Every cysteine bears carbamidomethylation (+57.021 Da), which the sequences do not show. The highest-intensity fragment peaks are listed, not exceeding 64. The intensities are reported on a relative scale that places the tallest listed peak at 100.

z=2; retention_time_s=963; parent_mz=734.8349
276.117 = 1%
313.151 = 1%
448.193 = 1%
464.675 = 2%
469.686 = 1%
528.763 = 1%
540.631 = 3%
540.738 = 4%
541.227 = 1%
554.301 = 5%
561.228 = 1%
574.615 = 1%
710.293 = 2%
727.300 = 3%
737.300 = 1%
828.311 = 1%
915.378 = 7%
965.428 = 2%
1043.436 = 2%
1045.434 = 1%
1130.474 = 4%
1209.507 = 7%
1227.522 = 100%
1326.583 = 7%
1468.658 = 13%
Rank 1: AAVPSGASTGAHEANE
Estimated confidence: 90%
Error: -2.6 ppm
Intensity explained: 82%
Cleavages seen: 6 of 15
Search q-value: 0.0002
Species: Caulobacter vibrioides
Termini: one end was not made by the enzyme
Order not fixed by the main ion series: G6-A7, S8-T9, G10-E16
Fragment annotation: int PSGA 313.151 | y7 727.300 | y9 915.378 | y11 1043.436 | y12 1130.474 | y13-H2O 1209.507 | y13 1227.522 | y14 1326.583 | precursor 1468.658

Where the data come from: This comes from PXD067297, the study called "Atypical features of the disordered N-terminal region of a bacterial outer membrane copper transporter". The sample was sourced from Caulobacter vibrioides NA1000. Sample details: strain: NA1000; medium: PYE. Proteins were digested with trypsin. The mass spectrometer used for acquisition was timsTOF Pro.